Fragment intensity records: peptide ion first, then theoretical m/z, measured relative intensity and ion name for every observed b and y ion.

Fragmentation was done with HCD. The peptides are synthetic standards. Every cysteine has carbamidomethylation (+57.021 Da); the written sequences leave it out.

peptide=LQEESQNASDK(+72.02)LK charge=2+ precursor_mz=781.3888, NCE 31
-----
147.113,"489" "y1"
242.150,"999" "b2"
260.197,"197" "y2"
371.193,"230" "b3"
424.230,"13" "y7^2"
460.313,"200" "y3"
488.259,"32" "y8^2"
500.235,"11" "b4"
531.775,"35" "y9^2"
575.340,"254" "y4"
587.267,"4" "b5"
596.296,"6" "y10^2"
662.372,"321" "y5"
724.847,"62" "y12^2"
733.409,"203" "y6"
847.452,"453" "y7"
900.406,"34" "b8"
975.511,"80" "y8"
1062.543,"411" "y9"
1102.465,"15" "b10"
1191.585,"169" "y10"
1302.581,"35" "b11"
1320.628,"576" "y11"
1415.665,"8" "b12"
-----

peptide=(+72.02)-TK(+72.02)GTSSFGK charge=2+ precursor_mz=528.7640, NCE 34
-----
147.113,"177" "y1"
174.076,"60" "b1"
204.134,"252" "y2"
351.203,"173" "y3"
374.192,"35" "b2"
431.214,"35" "b3"
438.235,"150" "y4"
442.230,"87" "y8^2"
525.267,"177" "y5"
626.314,"162" "y6"
683.336,"999" "y7"
883.452,"143" "y8"
-----

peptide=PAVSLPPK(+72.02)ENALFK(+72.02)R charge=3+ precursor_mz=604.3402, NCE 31
-----
169.097,"629" "b2"
175.119,"999" "y1"
261.655,"64" "y3^2"
268.166,"297" "b3"
355.198,"358" "b4"
431.755,"51" "b8^2"
468.282,"772" "b5"
522.303,"641" "y3"
553.298,"109" "b10^2"
565.334,"105" "b6"
588.817,"62" "b11^2"
623.843,"263" "y9^2"
635.388,"759" "y4"
645.359,"77" "b12^2"
672.370,"172" "y10^2"
706.425,"284" "y5"
772.428,"51" "y12^2"
820.468,"429" "y6"
862.503,"15" "b8"
949.510,"545" "y7"
991.546,"51" "b9"
1149.626,"83" "y8"
1176.626,"27" "b11"
1246.679,"43" "y9"
-----

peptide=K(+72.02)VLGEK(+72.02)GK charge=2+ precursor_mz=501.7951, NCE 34
-----
147.113,"42" "y1"
204.134,"63" "y2"
300.174,"3" "b5^2"
300.192,"203" "b2"
352.203,"9" "y6^2"
404.250,"202" "y3"
413.276,"50" "b3"
470.297,"4" "b4"
533.293,"57" "y4"
590.314,"381" "y5"
599.340,"9" "b5"
703.398,"999" "y6"
802.467,"198" "y7"
-----

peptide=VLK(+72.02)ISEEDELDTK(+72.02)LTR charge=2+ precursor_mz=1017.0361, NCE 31
-----
175.119,"272" "y1"
213.160,"194" "b2"
389.251,"98" "y3"
413.276,"999" "b3"
526.360,"38" "b4"
558.277,"114" "b9^2"
589.367,"61" "y4"
613.392,"45" "b5"
646.322,"83" "y10^2"
690.414,"129" "y5"
805.441,"204" "y6"
810.902,"21" "y13^2"
871.477,"44" "b7"
910.960,"28" "y14^2"
918.525,"125" "y7"
1047.568,"66" "y8"
1115.547,"30" "b9"
1162.595,"195" "y9"
1291.638,"137" "y10"
1343.658,"5" "b11"
1420.680,"155" "y11"
1507.712,"392" "y12"
1620.796,"193" "y13"
1820.912,"39" "y14"
-----

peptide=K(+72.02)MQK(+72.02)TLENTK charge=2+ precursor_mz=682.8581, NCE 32
-----
147.113,"705" "y1"
248.160,"435" "y2"
332.164,"822" "b2"
362.203,"325" "y3"
460.222,"679" "b3"
491.246,"317" "y4"
582.800,"51" "y9^2"
604.330,"295" "y5"
609.805,"115" "b9^2"
660.339,"278" "b4"
705.378,"999" "y6"
761.386,"157" "b5"
905.494,"311" "y7"
1033.552,"816" "y8"
1117.556,"29" "b8"
1164.593,"264" "y9"
-----

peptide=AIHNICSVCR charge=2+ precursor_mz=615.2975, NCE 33
-----
175.119,"78" "y1"
185.128,"18" "b2"
322.187,"282" "b3"
335.150,"34" "y2"
434.218,"25" "y3"
436.230,"121" "b4"
521.250,"93" "y4"
523.237,"979" "y8^2"
549.314,"54" "b5"
579.779,"29" "y9^2"
681.281,"404" "y5"
794.365,"432" "y6"
908.408,"999" "y7"
1045.467,"218" "y8"
-----

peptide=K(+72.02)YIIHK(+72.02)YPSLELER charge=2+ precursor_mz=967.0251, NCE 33
-----
175.119,"349" "y1"
304.162,"48" "y2"
364.187,"704" "b2"
417.246,"170" "y3"
477.271,"788" "b3"
546.288,"25" "y4"
590.355,"89" "b4"
659.372,"32" "y5"
672.351,"293" "y10^2"
727.414,"248" "b5"
728.893,"96" "y11^2"
746.404,"41" "y6"
785.435,"58" "y12^2"
843.457,"853" "y7"
866.967,"61" "y13^2"
927.530,"271" "b6"
1006.520,"999" "y8"
1090.593,"136" "b7"
1187.646,"43" "b8"
1206.636,"886" "y9"
1343.695,"919" "y10"
1456.779,"393" "y11"
1569.864,"100" "y12"
-----

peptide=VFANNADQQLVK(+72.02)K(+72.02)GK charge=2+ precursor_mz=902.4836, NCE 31
-----
147.113,"538" "y1"
204.134,"908" "y2"
247.144,"706" "b2"
318.181,"194" "b3"
404.250,"999" "y3"
432.224,"183" "b4"
546.267,"94" "b5"
604.366,"828" "y4"
617.304,"99" "b6"
629.854,"32" "y10^2"
703.435,"526" "y5"
732.331,"46" "b7"
779.415,"238" "y13^2"
816.519,"371" "y6"
829.431,"202" "b14^2"
852.949,"77" "y14^2"
944.578,"338" "y7"
988.448,"54" "b9"
1072.636,"314" "y8"
1101.532,"21" "b10"
1187.663,"180" "y9"
1200.601,"38" "b11"
1258.700,"326" "y10"
1372.743,"245" "y11"
1557.823,"151" "y13"
-----

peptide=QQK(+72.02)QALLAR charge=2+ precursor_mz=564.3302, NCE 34
-----
175.119,"999" "y1"
246.156,"366" "y2"
257.124,"124" "b2"
359.240,"419" "y3"
436.272,"112" "y7^2"
457.241,"105" "b3"
472.324,"315" "y4"
543.361,"707" "y5"
671.420,"835" "y6"
871.536,"921" "y7"
-----

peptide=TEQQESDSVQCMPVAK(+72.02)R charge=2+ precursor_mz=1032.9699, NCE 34
-----
175.119,"484" "y1"
231.098,"214" "b2"
359.156,"181" "b3"
375.235,"181" "y2"
446.272,"302" "y3"
487.215,"87" "b4"
545.341,"62" "y4"
616.257,"78" "b5"
642.393,"999" "y5"
773.434,"288" "y6"
818.316,"41" "b7"
-----

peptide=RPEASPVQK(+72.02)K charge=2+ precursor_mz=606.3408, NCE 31
-----
147.113,"754" "y1"
254.161,"150" "b2"
271.140,"18" "b5^2"
319.666,"162" "b6^2"
347.229,"912" "y2"
369.201,"85" "b7^2"
383.204,"122" "b3"
454.241,"101" "b4"
475.287,"143" "y3"
533.288,"259" "b9^2"
541.273,"333" "b5"
574.356,"15" "y4"
638.326,"19" "b6"
671.409,"74" "y5"
737.394,"622" "b7"
758.441,"37" "y6"
829.478,"111" "y7"
865.453,"999" "b8"
958.520,"69" "y8"
1055.573,"101" "y9"
1065.569,"369" "b9"
-----